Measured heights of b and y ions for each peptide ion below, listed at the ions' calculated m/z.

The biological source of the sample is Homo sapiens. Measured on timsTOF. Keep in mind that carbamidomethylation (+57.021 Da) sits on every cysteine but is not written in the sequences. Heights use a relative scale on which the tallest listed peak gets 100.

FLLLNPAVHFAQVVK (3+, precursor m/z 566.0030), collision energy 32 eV
261.160:28 "b2"; 374.244:43 "b3"; 473.308:46 "y4"; 544.345:72 "y5"; 548.319:100 "y10²⁺"; 605.341:16 "y11²⁺"; 691.414:57 "y6"; 698.424:7 "b6"
718.425:72 "y13²⁺"; 775.448:32 "b14²⁺"; 828.473:38 "y7"; 927.541:48 "y8"; 1095.631:15 "y10"

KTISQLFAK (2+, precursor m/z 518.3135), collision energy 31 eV
365.218:69 "y3"; 478.302:69 "y4"; 606.361:50 "y5"; 671.409:42 "b6"; 693.393:34 "y6"; 806.477:28 "y7"; 818.477:55 "b7"; 889.514:17 "b8"
907.525:100 "y8"

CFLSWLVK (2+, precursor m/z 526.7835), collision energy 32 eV
308.106:52 "b2"; 359.265:59 "y3"; 421.190:51 "b3"; 508.222:46 "b4"; 545.345:100 "y4"; 632.377:75 "y5"; 694.302:74 "b5"; 745.461:67 "y6"
892.529:67 "y7"

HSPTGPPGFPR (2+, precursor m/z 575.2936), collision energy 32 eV
225.098:61 "b2"; 476.262:13 "y4"; 670.367:83 "y6"; 727.389:45 "y7"; 828.436:99 "y8"; 925.489:67 "y9"; 975.468:100 "b10"; 1012.521:39 "y10"

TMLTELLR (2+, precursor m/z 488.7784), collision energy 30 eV
401.287:37 "y3"; 530.330:59 "y4"; 631.377:39 "y5"; 744.461:100 "y6"; 875.502:37 "y7"